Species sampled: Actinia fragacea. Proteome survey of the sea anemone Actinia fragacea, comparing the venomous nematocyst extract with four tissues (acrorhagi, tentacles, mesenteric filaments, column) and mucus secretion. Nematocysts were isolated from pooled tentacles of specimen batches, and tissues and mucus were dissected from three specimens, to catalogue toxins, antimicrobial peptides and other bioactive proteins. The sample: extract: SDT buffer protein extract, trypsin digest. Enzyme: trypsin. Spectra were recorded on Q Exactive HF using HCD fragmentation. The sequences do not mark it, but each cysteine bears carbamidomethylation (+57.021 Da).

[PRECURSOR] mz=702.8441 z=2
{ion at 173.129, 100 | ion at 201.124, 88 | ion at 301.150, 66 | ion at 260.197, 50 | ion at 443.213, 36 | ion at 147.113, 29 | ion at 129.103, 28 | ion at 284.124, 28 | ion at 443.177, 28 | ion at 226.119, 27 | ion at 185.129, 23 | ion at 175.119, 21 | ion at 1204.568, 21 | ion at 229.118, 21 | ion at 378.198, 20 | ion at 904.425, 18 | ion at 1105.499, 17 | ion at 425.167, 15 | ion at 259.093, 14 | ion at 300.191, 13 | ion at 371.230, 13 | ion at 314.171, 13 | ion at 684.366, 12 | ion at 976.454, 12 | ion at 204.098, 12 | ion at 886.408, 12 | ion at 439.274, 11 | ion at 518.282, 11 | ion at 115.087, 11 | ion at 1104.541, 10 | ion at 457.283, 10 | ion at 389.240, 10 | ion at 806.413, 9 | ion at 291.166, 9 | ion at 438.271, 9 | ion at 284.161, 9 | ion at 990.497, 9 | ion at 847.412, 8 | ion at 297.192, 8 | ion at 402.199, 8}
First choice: TVVEETKSETPQG
Posterior probability: 99%
Molecular formula: C58H97N15O25
Monoisotopic mass: 1403.6780 Da
Mass error: -3.1 ppm
Matched intensity: 51%
Bonds covered: 7 of 12
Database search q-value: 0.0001
Protein: Glutamic acid-rich protein-like (LOC116293607, A0A6P8HPD5)
Position in protein: 182-194
What each peak is: 173.129 -> a2, 201.124 -> b2, 204.098 -> y2, 226.119 -> internal PQ, 229.118 -> internal VE, 259.093 -> internal EE, 284.124 -> y3-17, 300.191 -> b3, 301.150 -> y3, 402.199 -> y4, 847.412 -> y8, 976.454 -> y9, 1104.541 -> b10, 1105.499 -> y10, 1204.568 -> y11